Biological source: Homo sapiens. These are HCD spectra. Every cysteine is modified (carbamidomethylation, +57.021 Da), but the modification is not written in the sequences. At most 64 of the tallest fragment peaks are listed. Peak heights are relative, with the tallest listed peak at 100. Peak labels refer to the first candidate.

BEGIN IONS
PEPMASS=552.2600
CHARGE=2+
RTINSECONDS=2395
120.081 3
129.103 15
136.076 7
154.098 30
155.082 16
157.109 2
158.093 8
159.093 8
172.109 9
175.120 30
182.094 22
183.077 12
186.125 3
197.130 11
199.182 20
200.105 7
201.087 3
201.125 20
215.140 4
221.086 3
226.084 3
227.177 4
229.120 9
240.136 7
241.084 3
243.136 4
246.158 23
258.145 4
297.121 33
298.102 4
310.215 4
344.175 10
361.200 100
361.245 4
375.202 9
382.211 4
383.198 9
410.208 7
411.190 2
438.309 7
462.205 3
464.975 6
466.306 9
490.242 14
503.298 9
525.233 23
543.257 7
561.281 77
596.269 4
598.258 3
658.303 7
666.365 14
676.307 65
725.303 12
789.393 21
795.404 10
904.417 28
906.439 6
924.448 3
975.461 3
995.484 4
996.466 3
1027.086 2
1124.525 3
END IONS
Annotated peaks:
y1-H2O	157.109
y1-NH3	158.093
imm(W)	159.093
a2	172.109
y1	175.120
b2-H2O	182.094
b2-NH3	183.077
b2	200.105
internal AE	201.087
internal DL-CO	201.125
internal DL	229.120
b3-H2O	297.121
b3-NH3	298.102
y2-NH3	344.175
y2	361.200
b4-H2O	410.208
b4-NH3	411.190
y3	490.242
b5-H2O	525.233
prec-H2O^2	543.257
y4	561.281
b6-H2O	596.269
y5-H2O	658.303
y5	676.307
y6	789.393
y7	904.417
y8	975.461
Proposed peptide: QADLDAEWR 0.99
PTMs: none | Molecular formula: C47H70N14O17 | Theoretical neutral mass: 1102.5043 Da | Precursor error: +1.0 ppm | Intensity explained: 65% | Protein: Glypican-1 (GPC1, P35052) | Residues: 283-291 | Protein's organism: Homo sapiens | Neutral mass: 1102.505 Da | Residues the ladder does not order: none